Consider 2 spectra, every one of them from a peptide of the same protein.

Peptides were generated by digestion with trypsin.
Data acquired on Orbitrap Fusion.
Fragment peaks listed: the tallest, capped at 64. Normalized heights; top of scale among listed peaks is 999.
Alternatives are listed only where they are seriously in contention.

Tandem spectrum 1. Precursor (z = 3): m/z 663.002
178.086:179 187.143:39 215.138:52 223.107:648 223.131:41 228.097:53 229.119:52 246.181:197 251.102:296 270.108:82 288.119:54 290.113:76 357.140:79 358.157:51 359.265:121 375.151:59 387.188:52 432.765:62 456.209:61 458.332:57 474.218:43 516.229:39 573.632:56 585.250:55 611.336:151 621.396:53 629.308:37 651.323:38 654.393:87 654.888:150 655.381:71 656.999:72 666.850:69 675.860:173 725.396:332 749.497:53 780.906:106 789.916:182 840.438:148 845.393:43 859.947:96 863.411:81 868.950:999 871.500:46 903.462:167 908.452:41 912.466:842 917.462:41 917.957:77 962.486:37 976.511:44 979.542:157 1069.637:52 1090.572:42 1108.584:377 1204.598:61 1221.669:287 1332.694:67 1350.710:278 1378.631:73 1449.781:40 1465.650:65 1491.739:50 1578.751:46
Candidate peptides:
  YSGTEVEIEDDKYVIVK [99%]
Fragment annotation:
178.086 179 unknown
187.143 39 unknown
215.138 52 unknown
223.107 648 a2
223.131 41 unknown
228.097 53 unknown
229.119 52 internal EV
246.181 197 y2
251.102 296 b2
270.108 82 internal GTE-H2O
288.119 54 internal GTE
290.113 76 b3-H2O
357.140 79 unknown
358.157 51 internal EVE
359.265 121 y3
375.151 59 internal SGTE
387.188 52 internal GTEV
432.765 62 y7^2
456.209 61 unknown
458.332 57 y4
474.218 43 unknown
516.229 39 unknown
573.632 56 unknown
585.250 55 unknown
611.336 151 y10^2
621.396 53 y5
629.308 37 unknown
651.323 38 unknown
654.393 87 unknown
654.888 150 unknown
655.381 71 unknown
656.999 72 precursor-H2O^3
666.850 69 y11-H2O^2
675.860 173 y11^2
725.396 332 y12^2
749.497 53 y6
780.906 106 y13-H2O^2
789.916 182 y13^2
840.438 148 y14^2
845.393 43 unknown
859.947 96 y15-H2O^2
863.411 81 unknown
868.950 999 y15^2
871.500 46 unknown
903.462 167 y16-H2O^2
908.452 41 unknown
912.466 842 y16^2
917.462 41 unknown
917.957 77 unknown
962.486 37 unknown
976.511 44 unknown
979.542 157 y8
1069.637 52 unknown
1090.572 42 y9-H2O
1108.584 377 y9
1204.598 61 unknown
1221.669 287 y10
1332.694 67 y11-H2O
1350.710 278 y11
1378.631 73 unknown
1449.781 40 y12
1465.650 65 unknown
1491.739 50 unknown
1578.751 46 unknown

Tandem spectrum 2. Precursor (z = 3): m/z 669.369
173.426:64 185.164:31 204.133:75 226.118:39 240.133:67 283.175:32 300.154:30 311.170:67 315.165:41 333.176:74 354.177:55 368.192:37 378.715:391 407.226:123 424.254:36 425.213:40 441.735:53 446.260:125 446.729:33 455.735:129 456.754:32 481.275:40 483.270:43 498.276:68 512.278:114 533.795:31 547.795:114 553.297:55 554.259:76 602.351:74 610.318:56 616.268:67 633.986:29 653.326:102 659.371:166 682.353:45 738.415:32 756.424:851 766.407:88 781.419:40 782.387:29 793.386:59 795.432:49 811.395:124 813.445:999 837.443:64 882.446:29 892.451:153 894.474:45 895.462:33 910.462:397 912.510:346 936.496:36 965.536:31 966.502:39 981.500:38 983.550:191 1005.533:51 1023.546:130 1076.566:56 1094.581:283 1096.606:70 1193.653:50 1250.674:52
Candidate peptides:
  EKPQQAEVIAVGPGGVIEGK [99%]
Fragment annotation:
173.426 64 unknown
185.164 31 unknown
204.133 75 y2
226.118 39 internal PQ
240.133 67 b2-H2O
283.175 32 unknown
300.154 30 internal AEV
311.170 67 internal VGPG
315.165 41 y3-H2O
333.176 74 y3
354.177 55 internal PQQ
368.192 37 unknown
378.715 391 y8^2
407.226 123 y9^2
424.254 36 internal PGGVI
425.213 40 internal PQQA
441.735 53 unknown
446.260 125 y4
446.729 33 b8-H2O^2
455.735 129 b8^2
456.754 32 unknown
481.275 40 unknown
483.270 43 y11-H2O^2
498.276 68 unknown
512.278 114 b9^2
533.795 31 unknown
547.795 114 b10^2
553.297 55 internal PGGVIE
554.259 76 internal PQQAE
602.351 74 y6
610.318 56 unknown
616.268 67 unknown
633.986 29 unknown
653.326 102 internal PQQAEV
659.371 166 y7
682.353 45 b6
738.415 32 y8-H2O
756.424 851 y8
766.407 88 unknown
781.419 40 unknown
782.387 29 unknown
793.386 59 b7-H2O
795.432 49 y9-H2O
811.395 124 b7
813.445 999 y9
837.443 64 unknown
882.446 29 unknown
892.451 153 b8-H2O
894.474 45 unknown
895.462 33 unknown
910.462 397 b8
912.510 346 y10
936.496 36 unknown
965.536 31 y11-H2O
966.502 39 unknown
981.500 38 unknown
983.550 191 y11
1005.533 51 b9-H2O
1023.546 130 b9
1076.566 56 b10-H2O
1094.581 283 b10
1096.606 70 unknown
1193.653 50 b11
1250.674 52 b12

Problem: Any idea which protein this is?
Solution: Co-chaperonin GroES (groS, C0CXM9, [Clostridium] asparagiforme).

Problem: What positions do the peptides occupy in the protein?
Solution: EKPQQAEVIAVGPGGVIEGK (33-52), YSGTEVEIEDDKYVIVK (69-85).

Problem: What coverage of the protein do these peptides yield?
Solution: 37 of 94 amino acid residues (39%).